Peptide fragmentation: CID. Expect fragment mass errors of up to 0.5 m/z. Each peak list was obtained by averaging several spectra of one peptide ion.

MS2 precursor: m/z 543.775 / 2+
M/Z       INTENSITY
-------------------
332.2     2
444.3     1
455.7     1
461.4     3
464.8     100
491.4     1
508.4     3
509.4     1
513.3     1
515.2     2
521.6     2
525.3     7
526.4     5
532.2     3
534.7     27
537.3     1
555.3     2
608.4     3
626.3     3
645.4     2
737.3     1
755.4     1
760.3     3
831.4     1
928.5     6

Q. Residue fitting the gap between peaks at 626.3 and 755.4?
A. The gap equals 129.1 and corresponds to glutamate (E), which has a residue mass of 129.0.

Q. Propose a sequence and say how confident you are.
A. GTPADLAEANK
ID confidence: 99%

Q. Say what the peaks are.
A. {"332.2": "y3+", "461.4": "y4+", "464.8": "y9++", "532.2": "y5+", "534.7": "p-H2O++", "537.3": "b6-H2O+", "555.3": "b6+", "608.4": "b7-H2O+", "626.3": "b7+", "645.4": "y6+", "755.4": "b8+", "760.3": "y7+", "928.5": "y9+"}

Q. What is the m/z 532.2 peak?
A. m/z 532.2 is identified as y5+, representing the last 5 residues (AEANK), charge 1+.

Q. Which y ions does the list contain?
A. y3, y4, y5, y6, y7 and y9.

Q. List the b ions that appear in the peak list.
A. b6, b7 and b8.

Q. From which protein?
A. Probable ADP-ribosylation factor-binding protein C25H2.16c (SPBC25H2.16c, P87157), residues 192 to 202.